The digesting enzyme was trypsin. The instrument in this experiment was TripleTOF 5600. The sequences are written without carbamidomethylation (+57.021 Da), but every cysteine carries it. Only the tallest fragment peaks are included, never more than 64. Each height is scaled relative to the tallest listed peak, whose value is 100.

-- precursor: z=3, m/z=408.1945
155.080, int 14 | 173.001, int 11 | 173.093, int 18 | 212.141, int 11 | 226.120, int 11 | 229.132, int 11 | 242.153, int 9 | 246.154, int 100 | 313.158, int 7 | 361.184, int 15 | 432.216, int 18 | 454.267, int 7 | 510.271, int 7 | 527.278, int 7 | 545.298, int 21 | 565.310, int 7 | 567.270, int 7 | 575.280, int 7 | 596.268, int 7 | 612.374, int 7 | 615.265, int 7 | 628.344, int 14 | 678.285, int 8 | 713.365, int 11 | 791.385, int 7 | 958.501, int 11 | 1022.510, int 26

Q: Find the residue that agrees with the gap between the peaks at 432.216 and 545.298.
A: The two peaks differ by 113.082; this matches leucine or isoleucine (L/I), residue mass 113.084.

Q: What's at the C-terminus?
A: R, that is, arginine.

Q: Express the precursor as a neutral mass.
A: The neutral mass is 1221.562 Da, from (m/z − 1.00728) × 3.

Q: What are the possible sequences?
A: AESDKM[+15.9949]LADAR - confident

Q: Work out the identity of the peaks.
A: a2 173.093; y2-NH3 229.132; y2 246.154; y3 361.184; y4 432.216; y5-H2O 527.278; y5 545.298; y10-H2O 2+ 567.270; y6-CH4SO 628.344; b6 678.285; b7 791.385; y9-CH4SO 958.501; y9 1022.510

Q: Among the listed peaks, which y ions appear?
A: y2, y3, y4, y5 and y9.

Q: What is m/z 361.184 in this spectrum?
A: Ion y3 is the peak at m/z 361.184: the last 3 residues (DAR), charge 1+.

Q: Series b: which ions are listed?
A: b6 and b7.

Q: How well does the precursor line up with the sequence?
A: The theoretical m/z is 408.1959, which gives an error of -3.5 ppm.